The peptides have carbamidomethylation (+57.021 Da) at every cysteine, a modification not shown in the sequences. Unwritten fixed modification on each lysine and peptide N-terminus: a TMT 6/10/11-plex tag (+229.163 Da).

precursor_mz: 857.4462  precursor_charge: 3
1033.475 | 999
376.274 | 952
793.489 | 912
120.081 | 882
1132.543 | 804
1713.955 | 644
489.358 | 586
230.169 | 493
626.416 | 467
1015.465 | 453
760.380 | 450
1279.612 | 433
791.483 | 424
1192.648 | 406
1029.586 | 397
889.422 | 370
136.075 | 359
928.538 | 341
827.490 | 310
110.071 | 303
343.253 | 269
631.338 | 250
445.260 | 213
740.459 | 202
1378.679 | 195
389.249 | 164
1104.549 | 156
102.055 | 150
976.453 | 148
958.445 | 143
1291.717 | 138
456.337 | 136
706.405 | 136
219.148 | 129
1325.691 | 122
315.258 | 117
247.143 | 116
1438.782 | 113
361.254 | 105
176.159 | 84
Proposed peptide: SGAWEESGVFVYTTSNHIK
Conf.: near certain
Mass error: -2.0 ppm
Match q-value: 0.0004
Order not fixed by the main ion series: S1-A3
What each peak is: 1033.475 -> b8, 376.274 -> y1, 120.081 -> imm F, 1132.543 -> b9, 489.358 -> y2, 230.169 -> tag ion, 626.416 -> y3, 1015.465 -> b8-H2O, 760.380 -> b5, 1279.612 -> b10, 1192.648 -> y8, 1029.586 -> y7, 889.422 -> b6, 136.075 -> imm Y, 928.538 -> y6, 827.490 -> y5, 110.071 -> imm H, 631.338 -> b4, 445.260 -> b3, 740.459 -> y4, 1378.679 -> b11, 1104.549 -> a9, 102.055 -> imm E, 976.453 -> b7, 958.445 -> b7-H2O, 1291.717 -> y9, 219.148 -> int. VF-CO, 247.143 -> int. VF, 1438.782 -> y10

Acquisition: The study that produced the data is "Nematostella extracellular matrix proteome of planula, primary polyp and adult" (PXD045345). The specimen is from Nematostella vectensis. The sample: material: decellularized mesoglea (extracellular matrix). Digestion of the proteins employed trypsin. The spectra were recorded on Q Exactive.